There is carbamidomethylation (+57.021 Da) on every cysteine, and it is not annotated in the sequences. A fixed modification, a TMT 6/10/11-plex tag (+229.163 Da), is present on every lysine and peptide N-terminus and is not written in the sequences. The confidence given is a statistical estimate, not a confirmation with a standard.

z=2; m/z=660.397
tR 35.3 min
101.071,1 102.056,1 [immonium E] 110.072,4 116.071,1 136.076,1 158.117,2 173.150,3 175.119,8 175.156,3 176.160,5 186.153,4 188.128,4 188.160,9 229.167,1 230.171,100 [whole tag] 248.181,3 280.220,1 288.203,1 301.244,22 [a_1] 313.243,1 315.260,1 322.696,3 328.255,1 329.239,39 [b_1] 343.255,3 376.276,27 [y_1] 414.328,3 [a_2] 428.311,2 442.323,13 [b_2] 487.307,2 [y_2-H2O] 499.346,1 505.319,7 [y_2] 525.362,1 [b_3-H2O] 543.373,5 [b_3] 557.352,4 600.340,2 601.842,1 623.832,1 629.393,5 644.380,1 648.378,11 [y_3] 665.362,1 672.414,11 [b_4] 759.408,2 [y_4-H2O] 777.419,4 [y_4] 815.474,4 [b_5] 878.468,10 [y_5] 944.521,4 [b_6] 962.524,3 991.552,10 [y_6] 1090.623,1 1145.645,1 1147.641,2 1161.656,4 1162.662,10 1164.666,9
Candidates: {"VITEE[+14.0157]EK": "45%", "VLTEE[+14.0157]EK": "45%"}
Mass alone cannot separate the I and L versions.
Observed mass: 1318.779 Da

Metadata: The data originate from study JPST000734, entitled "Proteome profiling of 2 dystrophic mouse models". Species of origin: Mus musculus. Sample conditions: strain: C57BL/6 background; material: tibialis anterior muscle; health: mixed: healthy and Duchenne muscular dystrophy models; time: 80 weeks of age; multiplexed genotypes: wild type, mdx, mdx52 (3 mice each); fraction: IEF fraction 58. enzyme=trypsin. Tandem mass spectra were obtained on Q Exactive by means of HCD fragmentation.